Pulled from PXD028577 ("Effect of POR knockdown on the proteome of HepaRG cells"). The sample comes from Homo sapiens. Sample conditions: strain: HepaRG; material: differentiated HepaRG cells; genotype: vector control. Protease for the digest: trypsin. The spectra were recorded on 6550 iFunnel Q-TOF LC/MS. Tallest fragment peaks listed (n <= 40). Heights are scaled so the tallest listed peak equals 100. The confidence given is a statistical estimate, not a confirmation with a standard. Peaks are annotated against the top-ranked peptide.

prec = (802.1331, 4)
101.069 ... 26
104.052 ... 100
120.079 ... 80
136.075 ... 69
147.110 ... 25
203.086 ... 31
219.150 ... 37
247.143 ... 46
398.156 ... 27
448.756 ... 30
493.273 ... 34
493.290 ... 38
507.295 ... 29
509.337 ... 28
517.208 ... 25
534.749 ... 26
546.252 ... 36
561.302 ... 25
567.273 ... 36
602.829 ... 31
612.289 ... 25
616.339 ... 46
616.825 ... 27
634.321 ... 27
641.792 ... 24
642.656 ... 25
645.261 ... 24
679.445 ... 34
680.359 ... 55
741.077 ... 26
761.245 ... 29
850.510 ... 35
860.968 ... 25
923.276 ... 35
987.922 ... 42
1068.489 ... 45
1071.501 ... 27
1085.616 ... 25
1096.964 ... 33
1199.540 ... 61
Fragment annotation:
immonium M	104.052
immonium F	120.079
immonium Y	136.075
y10	1199.540
y6	680.359
b12(2+)	616.339
y9	1068.489
y18(2+)	987.922
y5	567.273
b9	850.510
b7	679.445
y20(2+)	1096.964
b10(2+)	507.295
b5	509.337
y9(2+)	534.749
y1	147.110
Best hit: KPVIAAVNGYAFGGGC(+57.02)ELAMMC(+57.02)DIIYAGEK
Posterior probability: 90%
Mods: carbamidomethylation on C16 and carbamidomethylation on C22
Elemental formula: C141H221N35O42S4
Calculated mass: 3204.5116 Da
Explained intensity: 51%
Cleavages seen: 10 of 29
Source protein: Enoyl-CoA hydratase, mitochondrial (ECHS1, P30084)
Neutral mass: 3204.503 Da